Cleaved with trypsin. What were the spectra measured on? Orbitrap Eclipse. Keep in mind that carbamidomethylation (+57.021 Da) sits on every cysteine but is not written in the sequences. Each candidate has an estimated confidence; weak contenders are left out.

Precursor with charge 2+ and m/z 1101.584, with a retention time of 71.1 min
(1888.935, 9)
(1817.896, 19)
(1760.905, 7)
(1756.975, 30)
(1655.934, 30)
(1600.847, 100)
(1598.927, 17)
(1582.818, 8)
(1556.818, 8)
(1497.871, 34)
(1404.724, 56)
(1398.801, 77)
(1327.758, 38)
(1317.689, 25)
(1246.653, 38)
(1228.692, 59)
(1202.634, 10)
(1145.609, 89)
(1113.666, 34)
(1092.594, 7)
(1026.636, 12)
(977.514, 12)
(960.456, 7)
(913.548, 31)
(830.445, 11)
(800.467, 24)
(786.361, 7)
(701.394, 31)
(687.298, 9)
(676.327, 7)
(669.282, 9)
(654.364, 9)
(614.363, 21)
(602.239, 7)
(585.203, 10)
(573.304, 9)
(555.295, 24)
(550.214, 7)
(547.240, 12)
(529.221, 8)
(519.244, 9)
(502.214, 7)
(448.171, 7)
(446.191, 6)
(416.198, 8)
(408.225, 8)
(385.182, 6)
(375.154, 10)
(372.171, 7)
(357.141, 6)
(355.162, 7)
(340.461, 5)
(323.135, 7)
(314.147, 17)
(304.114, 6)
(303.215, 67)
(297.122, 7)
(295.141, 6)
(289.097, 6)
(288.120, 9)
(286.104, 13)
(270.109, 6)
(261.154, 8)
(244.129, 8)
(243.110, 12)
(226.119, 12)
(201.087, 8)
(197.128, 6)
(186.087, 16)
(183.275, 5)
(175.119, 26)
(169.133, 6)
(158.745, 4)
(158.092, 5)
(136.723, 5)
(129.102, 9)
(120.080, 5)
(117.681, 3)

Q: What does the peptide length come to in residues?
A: 22 residues long.

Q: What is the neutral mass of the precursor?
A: (m/z − 1.00728) × 2 = 2201.153 Da.

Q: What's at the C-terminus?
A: The residue is arginine (R).

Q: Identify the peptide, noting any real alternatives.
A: SSEAATGTVAVDSIIVSPVDKR 99%

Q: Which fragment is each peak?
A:
m/z 158.09: y1-NH3
m/z 169.13: internal-PV-CO
m/z 175.12: y1
m/z 197.13: internal-PV
m/z 201.09: internal-EA
m/z 244.13: internal-DK
m/z 270.11: internal-SEA-H2O
m/z 286.10: b3-H2O
m/z 288.12: internal-SEA
m/z 303.22: y2
m/z 304.11: b3
m/z 357.14: b4-H2O
m/z 375.15: b4
m/z 446.19: b5
m/z 519.24: a6
m/z 529.22: b6-H2O
m/z 547.24: b6
m/z 614.36: y5
m/z 687.30: b8-H2O
m/z 701.39: y6
m/z 786.36: b9-H2O
m/z 800.47: y7
m/z 913.55: y8
m/z 1026.64: y9
m/z 1092.59: parent-H2O 2+
m/z 1113.67: y10
m/z 1228.69: y11
m/z 1327.76: y12
m/z 1398.80: y13
m/z 1497.87: y14
m/z 1598.93: y15
m/z 1655.93: y16
m/z 1756.98: y17